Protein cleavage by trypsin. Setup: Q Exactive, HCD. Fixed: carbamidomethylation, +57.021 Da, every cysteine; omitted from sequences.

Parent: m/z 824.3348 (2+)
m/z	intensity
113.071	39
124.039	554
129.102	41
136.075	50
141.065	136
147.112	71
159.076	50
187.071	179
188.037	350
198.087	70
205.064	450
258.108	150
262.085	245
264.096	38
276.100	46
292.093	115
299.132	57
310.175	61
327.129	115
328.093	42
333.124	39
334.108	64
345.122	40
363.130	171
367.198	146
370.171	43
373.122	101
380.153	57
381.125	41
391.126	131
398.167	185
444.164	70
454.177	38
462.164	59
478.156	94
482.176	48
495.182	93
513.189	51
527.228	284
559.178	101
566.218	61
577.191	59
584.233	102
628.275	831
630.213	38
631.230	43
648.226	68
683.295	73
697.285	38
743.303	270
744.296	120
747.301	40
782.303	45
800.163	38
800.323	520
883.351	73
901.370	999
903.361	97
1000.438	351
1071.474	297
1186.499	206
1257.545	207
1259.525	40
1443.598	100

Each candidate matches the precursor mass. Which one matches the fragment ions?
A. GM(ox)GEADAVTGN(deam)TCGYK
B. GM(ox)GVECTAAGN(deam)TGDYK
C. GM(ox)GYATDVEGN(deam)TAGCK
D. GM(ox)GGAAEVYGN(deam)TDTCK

Best fit: A
Looking at matched b and y ions, we get 20 for A, 5 for B, 4 for C and 4 for D.

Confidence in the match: firm, 99%
Labelled peaks:
m/z 147.112: y1
m/z 310.175: y2
m/z 367.198: y3
m/z 527.228: y4
m/z 628.275: y5
m/z 743.303: y6
m/z 800.323: y7
m/z 901.370: y8
m/z 1000.438: y9
m/z 1071.474: y10
m/z 1186.499: y11
m/z 1257.545: y12
m/z 1443.598: y14
m/z 205.064: b2
m/z 262.085: b3
m/z 391.126: b4
m/z 462.164: b5
m/z 577.191: b6
m/z 648.226: b7
m/z 747.301: b8
m/z 129.102: y1-H2O
m/z 883.351: y8-H2O
m/z 141.065: b2-CH4SO
m/z 198.087: b3-CH4SO
m/z 327.129: b4-CH4SO
m/z 398.167: b5-CH4SO
m/z 513.189: b6-CH4SO
m/z 559.178: b6-H2O
m/z 584.233: b7-CH4SO
m/z 630.213: b7-H2O
m/z 683.295: b8-CH4SO
m/z 363.130: a4
m/z 159.076: internal-TG
m/z 187.071: internal-GE
m/z 258.108: internal-GEA
m/z 334.108: internal-M(ox)GE
m/z 136.075: Y immonium